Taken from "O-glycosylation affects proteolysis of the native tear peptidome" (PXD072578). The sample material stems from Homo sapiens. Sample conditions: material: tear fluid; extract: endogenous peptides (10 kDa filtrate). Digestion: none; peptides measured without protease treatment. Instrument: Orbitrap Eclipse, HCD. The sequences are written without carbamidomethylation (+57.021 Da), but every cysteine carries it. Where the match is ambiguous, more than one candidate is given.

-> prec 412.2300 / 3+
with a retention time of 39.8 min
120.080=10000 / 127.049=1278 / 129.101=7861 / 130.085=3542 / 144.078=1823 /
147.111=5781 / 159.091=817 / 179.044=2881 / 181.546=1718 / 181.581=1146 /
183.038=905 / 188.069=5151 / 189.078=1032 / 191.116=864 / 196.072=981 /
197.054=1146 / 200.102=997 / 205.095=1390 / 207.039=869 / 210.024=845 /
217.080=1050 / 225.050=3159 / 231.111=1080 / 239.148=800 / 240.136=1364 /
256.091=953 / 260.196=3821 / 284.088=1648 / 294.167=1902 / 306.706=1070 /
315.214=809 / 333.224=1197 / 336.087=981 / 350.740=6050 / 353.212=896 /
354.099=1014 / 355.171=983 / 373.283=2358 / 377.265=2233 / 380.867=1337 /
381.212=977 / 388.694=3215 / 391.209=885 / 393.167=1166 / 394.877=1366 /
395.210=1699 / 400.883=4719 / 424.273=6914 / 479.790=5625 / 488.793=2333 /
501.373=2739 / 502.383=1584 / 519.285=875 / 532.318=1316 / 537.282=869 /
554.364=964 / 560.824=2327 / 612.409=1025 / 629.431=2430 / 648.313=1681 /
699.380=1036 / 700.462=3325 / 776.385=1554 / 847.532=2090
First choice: NGSEFAQKLLK
Conf.: 0.99
Other candidates: none in contention
Mods: none | Calculated monoisotopic mass: 1233.6717 Da | Mass error: -2.9 ppm | Explained intensity: 55% | Cleavages seen: 10 of 10 | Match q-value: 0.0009 | Protein match: Extracellular glycoprotein lacritin (LACRT, Q9GZZ8) | Species: Homo sapiens | Precursor neutral mass: 1233.668 Da | Residues the ladder does not order: none
Identified fragments: {"imm F": 120.080, "y1-18": 129.101, "y7^2+": 424.273, "y6^2+": 350.740, "y1": 147.111, "y8-18^2+": 479.790, "y2": 260.196, "y1-17": 130.085, "y6": 700.462, "y4": 501.373, "y5": 629.431, "y3": 373.283, "y8^2+": 488.793, "y10^2+": 560.824, "y7": 847.532, "a2": 144.078, "y9^2+": 532.318, "a3": 231.111, "y5-17^2+": 306.706, "internal SE": 217.080, "y5-17": 612.409, "internal AQ": 200.102}